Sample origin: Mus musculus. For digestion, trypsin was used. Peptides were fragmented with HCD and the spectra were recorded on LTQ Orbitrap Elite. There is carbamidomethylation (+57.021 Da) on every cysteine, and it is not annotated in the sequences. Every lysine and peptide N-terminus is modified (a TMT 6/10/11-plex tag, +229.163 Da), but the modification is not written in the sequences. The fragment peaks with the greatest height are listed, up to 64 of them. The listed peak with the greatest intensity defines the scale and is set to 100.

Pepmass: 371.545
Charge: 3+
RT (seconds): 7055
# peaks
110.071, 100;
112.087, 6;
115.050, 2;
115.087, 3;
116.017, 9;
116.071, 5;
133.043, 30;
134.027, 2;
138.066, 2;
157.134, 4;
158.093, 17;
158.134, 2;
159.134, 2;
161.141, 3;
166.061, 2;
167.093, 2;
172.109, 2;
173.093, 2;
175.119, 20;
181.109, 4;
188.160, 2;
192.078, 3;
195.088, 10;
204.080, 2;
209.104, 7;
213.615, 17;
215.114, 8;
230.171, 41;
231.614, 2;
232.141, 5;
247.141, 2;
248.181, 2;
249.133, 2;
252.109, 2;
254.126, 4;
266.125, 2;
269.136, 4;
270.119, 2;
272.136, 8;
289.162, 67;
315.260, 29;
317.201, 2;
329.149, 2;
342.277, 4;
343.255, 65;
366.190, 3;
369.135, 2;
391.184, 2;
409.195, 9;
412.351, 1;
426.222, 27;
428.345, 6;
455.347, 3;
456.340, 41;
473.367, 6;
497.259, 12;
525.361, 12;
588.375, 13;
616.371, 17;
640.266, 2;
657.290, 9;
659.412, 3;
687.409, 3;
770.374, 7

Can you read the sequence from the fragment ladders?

A precursor at m/z 371.545 with charge 3+ means a neutral mass of 1111.613 Da.

Stepping through the y ions from the C-terminus, beginning from water plus a proton (19.018):
y1 175.119: +156.101 = R
y2 232.141: +57.022 = G
y3 289.162: +57.021 = G
y4 426.222: +137.060 = H
y5 497.259: +71.037 = A
y6 657.290: +160.031 = C(+57.02)
y7 770.374: +113.084 = L/I
What is left from the last y ion to MH+: 342.25 = L/I with the terminal +229.16

b ladder from the N-terminus, baseline proton = 1.007:
b1 343.255: +342.248 = L/I with the terminal +229.16
b2 456.340: +113.085 = L/I
b3 616.371: +160.031 = C(+57.02)
b4 687.409: +71.038 = A

The matching peptide is ILCAHGGR; 1111.612 Da is its calculated mass. The ladders do not distinguish L from I.

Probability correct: 0.99
Peak assignments:
m/z 175.12: y1
m/z 232.14: y2
m/z 289.16: y3
m/z 426.22: y4
m/z 213.62: y4++
m/z 497.26: y5
m/z 249.13: y5++
m/z 657.29: y6
m/z 329.15: y6++
m/z 770.37: y7
m/z 343.26: b1
m/z 456.34: b2
m/z 616.37: b3
m/z 687.41: b4
m/z 158.09: y1-NH3
m/z 215.11: y2-NH3
m/z 272.14: y3-NH3
m/z 409.20: y4-NH3
m/z 640.27: y6-NH3
m/z 315.26: a1
m/z 428.35: a2
m/z 588.38: a3
m/z 659.41: a4
m/z 115.05: internal GG
m/z 167.09: internal HG-CO
m/z 181.11: internal AH-CO
m/z 195.09: internal HG
m/z 209.10: internal AH
m/z 252.11: internal HGG
m/z 266.13: internal AHG
m/z 369.14: internal CAH
m/z 110.07: imm H
m/z 112.09: imm R-NH3
m/z 133.04: imm C(cam)
m/z 230.17: whole tag